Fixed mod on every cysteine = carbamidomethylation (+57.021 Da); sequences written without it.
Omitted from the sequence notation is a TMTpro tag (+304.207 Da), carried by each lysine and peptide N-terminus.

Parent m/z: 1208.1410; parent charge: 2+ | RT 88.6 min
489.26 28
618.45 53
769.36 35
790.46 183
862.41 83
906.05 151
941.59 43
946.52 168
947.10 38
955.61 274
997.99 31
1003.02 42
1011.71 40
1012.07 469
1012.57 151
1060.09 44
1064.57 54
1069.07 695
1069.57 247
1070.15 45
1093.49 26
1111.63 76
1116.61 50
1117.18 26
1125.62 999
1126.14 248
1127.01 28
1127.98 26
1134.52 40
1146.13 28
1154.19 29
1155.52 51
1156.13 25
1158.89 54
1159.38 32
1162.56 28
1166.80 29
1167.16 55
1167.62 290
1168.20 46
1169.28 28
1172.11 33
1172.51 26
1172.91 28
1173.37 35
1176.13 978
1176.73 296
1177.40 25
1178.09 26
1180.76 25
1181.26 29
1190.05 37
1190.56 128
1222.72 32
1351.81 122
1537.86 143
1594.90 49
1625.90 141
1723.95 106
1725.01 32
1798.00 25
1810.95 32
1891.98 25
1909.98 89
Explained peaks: 618.45 -> b3+; 790.46 -> b5+; 906.05 -> b11++; 946.52 -> b12-H2O++; 1012.07 -> b13++; 1064.57 -> y9+; 1069.07 -> b14++; 1125.62 -> b15++; 1222.72 -> b6+; 1351.81 -> b7+; 1537.86 -> b8+; 1594.90 -> b9+; 1625.90 -> y11+; 1723.95 -> b10+; 1725.01 -> b10+ isotope; 1798.00 -> y13+; 1810.95 -> b11+; 1891.98 -> b12-H2O+; 1909.98 -> b12+ or y14-NH3+
Likeliest peptide: ALEGDKEWGESVLNLM(+15.99)
Confidence: firm, 99%
Competing matches: none
Mods: oxidation on M16; Chemical formula: C94[13C]14H173N21[15N]4O34S; Precursor mass error: +1.1 ppm; Matched intensity: 47%; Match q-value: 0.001; From protein: Elongation factor Tu (tuf, A0A291QDM5); Location: 180-195; Protein's organism: Streptomyces formicae; Measured neutral mass: 2414.267 Da; Peptide ends: one end was not made by the enzyme

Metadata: This one is from Streptomyces formicae. The enzyme used for digestion was trypsin. Mass spectrometer Orbitrap Eclipse, fragmentation CID. Fragments were measured at unit resolution, so match them within 0.5 m/z.